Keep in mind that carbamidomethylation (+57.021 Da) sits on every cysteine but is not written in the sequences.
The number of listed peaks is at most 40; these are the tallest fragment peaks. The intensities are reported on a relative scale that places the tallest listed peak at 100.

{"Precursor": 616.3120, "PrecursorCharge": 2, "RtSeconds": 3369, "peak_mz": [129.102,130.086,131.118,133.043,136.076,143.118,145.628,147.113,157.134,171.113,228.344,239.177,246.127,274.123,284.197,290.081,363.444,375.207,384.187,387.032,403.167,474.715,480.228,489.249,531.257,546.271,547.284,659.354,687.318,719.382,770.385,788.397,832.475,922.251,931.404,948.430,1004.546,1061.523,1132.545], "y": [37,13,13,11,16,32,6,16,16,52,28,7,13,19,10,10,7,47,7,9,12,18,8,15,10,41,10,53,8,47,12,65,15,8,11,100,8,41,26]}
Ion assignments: y1 (147.113) | y3 (375.207) | y4 (489.249) | y5 (546.271) | y6 (659.354) | y7 (788.397) | y8 (948.430) | y8(2+) (474.715) | y9 (1061.523) | y9(2+) (531.257) | y10 (1132.545) | b2 (171.113) | b3 (284.197) | y1-H2O (129.102) | y1-NH3 (130.086) | y7-H2O (770.385) | y8-NH3 (931.404) | a2 (143.118) | internal LC-CO (246.127) | internal LC (274.123) | internal CE (290.081) | internal LCE (403.167) | Imm-C(cam) (133.043)
ID: VALCELGNPMK
Assignment confidence: near certain
Mods: only the fixed ones | Calculated monoisotopic mass: 1230.6101 Da | Precursor mass error: -0.5 ppm | Share of listed intensity explained: 76% | Bonds covered: 9 of 10 | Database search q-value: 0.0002 | Precursor neutral mass: 1230.609 Da

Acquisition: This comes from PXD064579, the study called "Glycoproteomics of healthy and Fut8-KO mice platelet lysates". Species of origin: Mus musculus. Proteolysis was carried out with trypsin. Acquisition details: instrument Orbitrap Exploris 480, fragmentation HCD.